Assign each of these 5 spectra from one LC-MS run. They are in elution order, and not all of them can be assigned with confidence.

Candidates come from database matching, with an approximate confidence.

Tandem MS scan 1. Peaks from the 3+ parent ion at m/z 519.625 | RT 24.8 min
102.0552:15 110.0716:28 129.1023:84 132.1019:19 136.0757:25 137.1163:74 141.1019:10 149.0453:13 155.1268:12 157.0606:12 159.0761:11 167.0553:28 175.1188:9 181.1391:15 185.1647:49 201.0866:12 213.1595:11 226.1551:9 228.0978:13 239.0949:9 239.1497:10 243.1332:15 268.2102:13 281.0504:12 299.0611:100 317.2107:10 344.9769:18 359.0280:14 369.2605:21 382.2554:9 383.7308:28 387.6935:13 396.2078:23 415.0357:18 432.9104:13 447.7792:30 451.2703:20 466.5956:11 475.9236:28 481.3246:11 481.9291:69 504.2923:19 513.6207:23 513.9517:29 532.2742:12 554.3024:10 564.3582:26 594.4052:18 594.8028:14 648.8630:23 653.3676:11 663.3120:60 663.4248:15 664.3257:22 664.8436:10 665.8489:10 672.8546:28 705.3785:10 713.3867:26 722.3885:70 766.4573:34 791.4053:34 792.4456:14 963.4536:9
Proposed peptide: LVRPKGDKMRDEL
Certainty: 99%
Calculated mass: 1555.8504 Da | From protein: Serpin H1 (SERPINH1, P50454) | Protein's organism: Homo sapiens | Measured neutral mass: 1555.853 Da
Interpreted peaks: 132.10 = y1, 532.27 = y4, 663.31 = y5, 791.41 = y6, 396.21 = y6 2+, 963.45 = y8, 594.80 = y10 2+, 672.85 = y11 2+, 722.39 = y12 2+, 481.93 = y12 3+, 213.16 = b2, 369.26 = b3, 594.41 = b5, 766.46 = b7, 383.73 = b7 2+, 447.78 = b8 2+, 648.86 = b11 2+, 713.39 = b12 2+, 243.13 = y2-H2O, 387.69 = y6-NH3 2+, 317.21 = b6-H2O 2+, 504.29 = b9-H2O 2+, 185.16 = a2, 513.62 = precursor-H2O 3+, 513.95 = precursor-NH3 3+, 226.16 = internal-PK, 382.26 = internal-RPK, 481.32 = internal-VRPK, 102.06 = imm E

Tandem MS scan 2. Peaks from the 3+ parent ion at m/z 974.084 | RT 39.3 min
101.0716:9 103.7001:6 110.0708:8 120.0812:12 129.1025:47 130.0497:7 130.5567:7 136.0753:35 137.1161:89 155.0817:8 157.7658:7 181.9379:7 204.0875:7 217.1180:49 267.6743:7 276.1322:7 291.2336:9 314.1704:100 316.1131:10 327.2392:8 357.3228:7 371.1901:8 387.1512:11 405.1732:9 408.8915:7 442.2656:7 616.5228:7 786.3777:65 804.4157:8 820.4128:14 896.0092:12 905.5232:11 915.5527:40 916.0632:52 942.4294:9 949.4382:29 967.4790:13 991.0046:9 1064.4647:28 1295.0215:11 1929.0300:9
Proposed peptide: KVVDYSQFQESDDADEDYGRDSGPPT
Certainty: 90%
Calculated mass: 2919.2319 Da | From protein: Nuclear ubiquitous casein and cyclin-dependent kinase substrate 1 (NUCKS1, Q9H1E3) | Protein's organism: Homo sapiens | Measured neutral mass: 2919.230 Da
Interpreted peaks: 217.12 = y2, 314.17 = y3, 371.19 = y4, 786.38 = y8, 949.44 = y9, 1064.46 = y10, 327.24 = b3, 442.27 = b4, 820.41 = b7, 967.48 = b8, 1295.02 = b23-H2O 2+, 155.08 = internal-GP, 276.13 = internal-QF, 316.11 = internal-ADE, 405.17 = internal-FQE, 101.07 = imm Q, 120.08 = imm F, 136.08 = imm Y

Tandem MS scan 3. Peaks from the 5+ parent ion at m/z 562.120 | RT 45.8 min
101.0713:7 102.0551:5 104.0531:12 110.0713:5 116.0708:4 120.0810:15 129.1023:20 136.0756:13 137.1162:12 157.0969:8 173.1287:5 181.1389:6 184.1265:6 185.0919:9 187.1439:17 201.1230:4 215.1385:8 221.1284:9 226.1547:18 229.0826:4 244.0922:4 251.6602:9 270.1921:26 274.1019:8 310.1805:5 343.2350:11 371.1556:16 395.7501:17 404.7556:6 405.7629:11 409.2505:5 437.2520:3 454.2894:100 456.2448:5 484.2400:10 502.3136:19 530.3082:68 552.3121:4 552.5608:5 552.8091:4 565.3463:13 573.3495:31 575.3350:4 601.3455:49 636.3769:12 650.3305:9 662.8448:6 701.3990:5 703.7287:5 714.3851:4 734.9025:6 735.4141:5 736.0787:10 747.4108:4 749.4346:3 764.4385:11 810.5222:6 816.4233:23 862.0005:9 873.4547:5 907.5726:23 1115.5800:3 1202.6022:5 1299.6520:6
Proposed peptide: RIPYAPSGEIPKFSLQDPPNKKPKV
Certainty: 90%
Calculated mass: 2805.5541 Da | From protein: UDP-glucose 6-dehydrogenase (UGDH, O60701) | Protein's organism: Homo sapiens | Measured neutral mass: 2805.564 Da
Interpreted peaks: 343.24 = y3, 810.52 = y7, 405.76 = y7 2+, 907.57 = y8, 454.29 = y8 2+, 862.00 = y15 2+, 703.73 = y19 3+, 736.08 = y20 3+, 270.19 = b2, 184.13 = b3 2+, 530.31 = b4, 601.35 = b5, 437.25 = b12 3+, 502.31 = a4, 573.35 = a5, 157.10 = internal-PS-CO, 173.13 = internal-SL-CO, 185.09 = internal-PS, 201.12 = internal-SL, 226.15 = internal-PK, 244.09 = internal-QD, 274.10 = internal-SGE, 371.16 = internal-PSGE, 484.24 = internal-PSGEI, 565.35 = internal-PPNKK, 701.40 = internal-PKFSLQ, 101.07 = imm Q, 102.06 = imm E, 120.08 = imm F, 136.08 = imm Y

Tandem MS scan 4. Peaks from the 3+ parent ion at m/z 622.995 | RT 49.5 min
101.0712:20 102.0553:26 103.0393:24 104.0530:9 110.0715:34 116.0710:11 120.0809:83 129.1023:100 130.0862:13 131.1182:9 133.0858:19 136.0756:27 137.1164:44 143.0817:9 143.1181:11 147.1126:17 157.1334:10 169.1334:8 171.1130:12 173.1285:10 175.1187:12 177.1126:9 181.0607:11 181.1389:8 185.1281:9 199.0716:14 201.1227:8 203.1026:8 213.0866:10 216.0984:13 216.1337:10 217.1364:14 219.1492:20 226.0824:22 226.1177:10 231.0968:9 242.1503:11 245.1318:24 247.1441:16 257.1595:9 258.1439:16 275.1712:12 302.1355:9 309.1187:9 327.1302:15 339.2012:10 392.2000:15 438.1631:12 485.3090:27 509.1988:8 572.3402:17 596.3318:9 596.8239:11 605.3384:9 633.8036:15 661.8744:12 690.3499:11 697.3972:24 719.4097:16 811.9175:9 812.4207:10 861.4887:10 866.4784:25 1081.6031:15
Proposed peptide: Q[Deamidated]NTEALQSKFFSPLQK
Certainty: 50%
Next best: QNTEALQSKFFSPLQK as its M+1 isotope 40%; QN[Deamidated]TEALQSKFFSPLQK 5%
From protein: 2,4-dienoyl-CoA reductase [(3E)-enoyl-CoA-producing], mitochondrial (DECR1, Q16698) | Protein's organism: Homo sapiens | Measured neutral mass: 1865.963 Da
Interpreted peaks, assuming the first: 147.11 = y1, 275.17 = y2, 485.31 = y4, 572.34 = y5, 719.41 = y6, 866.48 = y7, 1081.60 = y9, 605.34 = y10 2+, 661.87 = y11 2+, 697.40 = y12 2+, 129.10 = y1-H2O, 130.09 = y1-NH3, 257.16 = y2-H2O, 258.14 = y2-NH3, 596.33 = y10-H2O 2+, 596.82 = y10-NH3 2+, 226.08 = b2-H2O, 327.13 = b3-H2O, 102.06 = a1, 216.10 = a2, 302.14 = internal-TEA, 339.20 = internal-PLQ, 101.07 = imm Q, 120.08 = imm F

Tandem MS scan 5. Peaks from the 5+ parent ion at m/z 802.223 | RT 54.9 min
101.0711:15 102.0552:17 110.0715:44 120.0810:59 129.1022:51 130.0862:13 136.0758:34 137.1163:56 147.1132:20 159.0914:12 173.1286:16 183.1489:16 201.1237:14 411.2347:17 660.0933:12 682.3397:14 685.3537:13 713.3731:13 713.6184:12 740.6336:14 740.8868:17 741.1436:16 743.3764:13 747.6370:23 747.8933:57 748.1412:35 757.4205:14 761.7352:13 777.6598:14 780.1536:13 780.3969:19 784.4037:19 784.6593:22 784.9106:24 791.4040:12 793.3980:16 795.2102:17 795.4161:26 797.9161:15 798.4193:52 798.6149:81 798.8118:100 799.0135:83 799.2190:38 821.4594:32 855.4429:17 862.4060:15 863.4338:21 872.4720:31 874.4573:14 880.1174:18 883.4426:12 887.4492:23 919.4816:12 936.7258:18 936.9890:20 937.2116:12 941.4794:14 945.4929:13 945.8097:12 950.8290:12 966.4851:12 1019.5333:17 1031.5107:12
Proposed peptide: SRQLSSGVSEIRHTADRWRVSLDVNHFAPDELTVK as its M+1 isotope
Certainty: 60%
Measured neutral mass: 4006.079 Da (M+1 peak)
Interpreted peaks: 147.11 = y1, 872.47 = y8, 1019.53 = y9, 685.35 = y12 2+, 1031.51 = b10, 950.83 = b25 3+, 129.10 = y1-H2O, 130.09 = y1-NH3, 784.40 = y7-NH3, 855.44 = y8-NH3, 798.42 = precursor-H2O 5+, 798.61 = precursor-NH3 5+, 101.07 = imm Q, 102.06 = imm E, 110.07 = imm H, 120.08 = imm F, 159.09 = imm W, 798.81 = precursor-NH3 5+ iso1, 799.01 = precursor-NH3 5+ iso2, 799.22 = precursor-NH3 5+ iso3

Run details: The origin of the sample is Homo sapiens. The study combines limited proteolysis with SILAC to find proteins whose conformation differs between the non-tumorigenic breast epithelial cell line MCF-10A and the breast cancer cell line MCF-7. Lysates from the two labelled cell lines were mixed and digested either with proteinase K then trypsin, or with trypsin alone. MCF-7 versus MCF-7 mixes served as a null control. Recorded for this sample: strain: MCF-7; material: cell lysate; method: SILAC, Q Exactive; silac pair: MCF-7 vs MCF-7 control. Fragmentation = HCD.